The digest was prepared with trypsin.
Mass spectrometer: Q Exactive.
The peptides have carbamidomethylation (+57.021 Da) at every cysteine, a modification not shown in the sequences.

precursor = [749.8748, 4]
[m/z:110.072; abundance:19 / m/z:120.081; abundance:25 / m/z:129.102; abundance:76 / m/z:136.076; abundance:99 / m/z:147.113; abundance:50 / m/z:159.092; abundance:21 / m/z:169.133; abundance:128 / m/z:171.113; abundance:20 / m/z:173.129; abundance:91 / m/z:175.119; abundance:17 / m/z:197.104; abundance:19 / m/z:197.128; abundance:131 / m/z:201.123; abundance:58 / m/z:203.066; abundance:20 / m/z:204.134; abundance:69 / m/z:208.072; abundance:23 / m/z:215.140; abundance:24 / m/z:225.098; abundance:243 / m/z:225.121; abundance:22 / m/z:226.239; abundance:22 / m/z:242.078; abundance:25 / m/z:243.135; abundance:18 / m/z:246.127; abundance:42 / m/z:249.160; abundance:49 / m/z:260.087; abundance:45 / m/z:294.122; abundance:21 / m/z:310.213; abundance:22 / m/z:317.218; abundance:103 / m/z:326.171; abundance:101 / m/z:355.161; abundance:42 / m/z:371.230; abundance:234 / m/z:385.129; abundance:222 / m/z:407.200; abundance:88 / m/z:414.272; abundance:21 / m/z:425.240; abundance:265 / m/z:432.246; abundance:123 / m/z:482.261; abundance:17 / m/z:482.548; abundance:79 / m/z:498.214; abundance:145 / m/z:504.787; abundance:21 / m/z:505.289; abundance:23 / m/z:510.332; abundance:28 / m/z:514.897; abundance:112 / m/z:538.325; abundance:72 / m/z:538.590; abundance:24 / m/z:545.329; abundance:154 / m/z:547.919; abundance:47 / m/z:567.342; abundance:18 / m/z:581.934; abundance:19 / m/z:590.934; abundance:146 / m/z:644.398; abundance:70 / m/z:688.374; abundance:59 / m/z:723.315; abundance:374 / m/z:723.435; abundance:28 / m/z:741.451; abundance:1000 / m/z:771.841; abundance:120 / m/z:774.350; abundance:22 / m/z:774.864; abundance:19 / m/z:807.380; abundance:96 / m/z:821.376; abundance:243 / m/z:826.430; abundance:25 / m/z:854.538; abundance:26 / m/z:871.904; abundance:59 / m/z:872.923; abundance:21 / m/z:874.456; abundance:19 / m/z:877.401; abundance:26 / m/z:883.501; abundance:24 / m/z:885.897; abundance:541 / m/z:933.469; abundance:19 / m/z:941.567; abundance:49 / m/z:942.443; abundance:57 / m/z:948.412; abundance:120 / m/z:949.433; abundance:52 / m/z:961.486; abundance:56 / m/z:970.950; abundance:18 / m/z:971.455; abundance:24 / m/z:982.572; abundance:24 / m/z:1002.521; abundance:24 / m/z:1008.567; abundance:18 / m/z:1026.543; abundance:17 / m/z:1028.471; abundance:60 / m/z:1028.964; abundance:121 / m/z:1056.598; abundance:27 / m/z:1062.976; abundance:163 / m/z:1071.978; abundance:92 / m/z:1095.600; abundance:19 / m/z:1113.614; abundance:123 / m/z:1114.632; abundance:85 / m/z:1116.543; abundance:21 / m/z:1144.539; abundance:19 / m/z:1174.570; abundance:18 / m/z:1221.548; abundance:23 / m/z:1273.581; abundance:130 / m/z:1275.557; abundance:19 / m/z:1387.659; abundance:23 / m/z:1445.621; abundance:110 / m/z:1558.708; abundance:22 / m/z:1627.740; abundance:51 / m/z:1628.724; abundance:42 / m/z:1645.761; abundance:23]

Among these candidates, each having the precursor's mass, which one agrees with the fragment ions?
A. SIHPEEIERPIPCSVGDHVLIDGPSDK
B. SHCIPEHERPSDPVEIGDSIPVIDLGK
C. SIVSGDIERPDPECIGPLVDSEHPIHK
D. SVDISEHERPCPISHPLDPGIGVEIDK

Option B.

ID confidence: high, 99%
Fragment assignments: 110.07: imm(H), 129.10: y1-18, 147.11: y1, 169.13: int(PV-28), 171.11: int(IG), 173.13: int(SI-28), 197.10: a2, 197.13: int(PV), 201.12: int(SI), 203.07: int(SD), 204.13: y2, 215.14: int(EI-28), 225.10: b2, 242.08: int(GDS-18), 243.14: int(EI), 260.09: int(GDS), 310.21: int(IPV), 317.22: y3, 326.17: int(PVE), 371.23: y7^2, 385.13: b3, 425.24: int(PVID), 432.25: y4, 482.55: b12^3, 498.21: b4, 514.90: b13^3, 538.33: int(PVIDL), 545.33: y5, 547.92: b14^3, 590.93: b15^3, 644.40: y6, 723.32: b12^2, 723.44: y7-18, 741.45: y7, 771.84: b13^2, 821.38: b14^2, 854.54: y8, 885.90: b15^2, 941.57: y9, 942.44: b16^2, 970.95: b17^2, 971.46: b17^2 iso1, 1028.47: b18^2, 1056.60: y10, 1062.98: b19-18^2, 1071.98: b19^2, 1095.60: y11-18, 1113.61: y11, 1445.62: b12